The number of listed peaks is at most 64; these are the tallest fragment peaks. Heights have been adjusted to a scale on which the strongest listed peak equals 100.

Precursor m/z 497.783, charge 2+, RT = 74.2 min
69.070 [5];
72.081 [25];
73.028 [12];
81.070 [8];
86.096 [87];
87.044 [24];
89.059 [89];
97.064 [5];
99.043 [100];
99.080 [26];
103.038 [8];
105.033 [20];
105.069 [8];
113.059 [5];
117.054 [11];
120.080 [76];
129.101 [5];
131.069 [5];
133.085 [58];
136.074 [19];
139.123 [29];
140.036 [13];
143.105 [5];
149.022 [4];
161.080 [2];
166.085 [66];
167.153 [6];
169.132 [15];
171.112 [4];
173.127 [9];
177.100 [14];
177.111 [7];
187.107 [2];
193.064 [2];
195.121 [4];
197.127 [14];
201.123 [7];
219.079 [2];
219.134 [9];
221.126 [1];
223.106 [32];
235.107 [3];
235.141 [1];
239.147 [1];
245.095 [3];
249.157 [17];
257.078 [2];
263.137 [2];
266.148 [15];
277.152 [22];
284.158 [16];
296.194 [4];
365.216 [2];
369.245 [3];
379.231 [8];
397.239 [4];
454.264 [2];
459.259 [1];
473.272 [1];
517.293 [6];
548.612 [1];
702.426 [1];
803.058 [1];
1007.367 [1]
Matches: {"IYVPVSLGF": "50%"}
Neutral mass: 993.551 Da
Annotation: 166.085 = y1, 223.106 = y2, 277.152 = b2, 473.272 = b4, 249.157 = a2, 296.194 = int. VPV, 454.264 = int. PVSLG, 459.259 = int. YVPV, 72.081 = V immonium, 86.096 = L/I immonium, 120.080 = F immonium, 136.074 = Y immonium

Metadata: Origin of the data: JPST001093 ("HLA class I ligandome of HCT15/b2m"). The analysed material came from Homo sapiens. HLA class I complexes immunoprecipitated from cells with W6/32 antibody; bound peptides eluted and analysed by LC-MS/MS on a Q Exactive. The peptides went into the measurement without being digested by a protease. Recorded on Q Exactive.